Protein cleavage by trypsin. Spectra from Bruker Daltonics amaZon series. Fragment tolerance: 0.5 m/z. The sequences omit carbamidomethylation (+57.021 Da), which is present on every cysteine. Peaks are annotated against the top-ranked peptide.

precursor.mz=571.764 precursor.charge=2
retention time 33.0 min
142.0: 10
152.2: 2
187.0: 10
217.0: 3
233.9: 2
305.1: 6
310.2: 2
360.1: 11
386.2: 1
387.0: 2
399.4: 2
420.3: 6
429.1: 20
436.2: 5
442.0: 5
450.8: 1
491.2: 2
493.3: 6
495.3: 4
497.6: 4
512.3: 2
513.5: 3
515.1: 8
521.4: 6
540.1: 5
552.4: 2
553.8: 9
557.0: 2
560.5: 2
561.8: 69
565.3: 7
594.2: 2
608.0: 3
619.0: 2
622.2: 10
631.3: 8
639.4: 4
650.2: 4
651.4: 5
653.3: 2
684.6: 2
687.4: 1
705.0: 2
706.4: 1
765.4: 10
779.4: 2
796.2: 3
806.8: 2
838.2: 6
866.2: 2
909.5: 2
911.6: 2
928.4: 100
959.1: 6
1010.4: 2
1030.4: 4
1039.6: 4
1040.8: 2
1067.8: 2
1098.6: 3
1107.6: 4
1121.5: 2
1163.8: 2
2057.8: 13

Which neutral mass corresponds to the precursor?
1141.513 Da. Working: subtract the proton mass 1.00728 from the m/z, then multiply by 2.

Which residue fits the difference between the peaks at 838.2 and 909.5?
The match is alanine (A): gap 71.3, residue mass 71.0.

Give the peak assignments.
305.1 y3+; 420.3 y4+; 521.4 y5+; 650.2 y6+; 765.4 y7+; 928.4 y8+; 515.1 y9++; 493.3 b4+; 622.2 b5+; 838.2 b7+; 909.5 b8+; 360.1 b3-H2O+; 187.0 a2+

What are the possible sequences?
1. ITYDETDASK [0.99]

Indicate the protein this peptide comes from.
Bacterial repeat domain-containing protein (dnm_093440, A0A975BXQ6), residues 143 to 152.

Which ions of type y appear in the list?
y3, y4, y5, y6, y7, y8 and y9.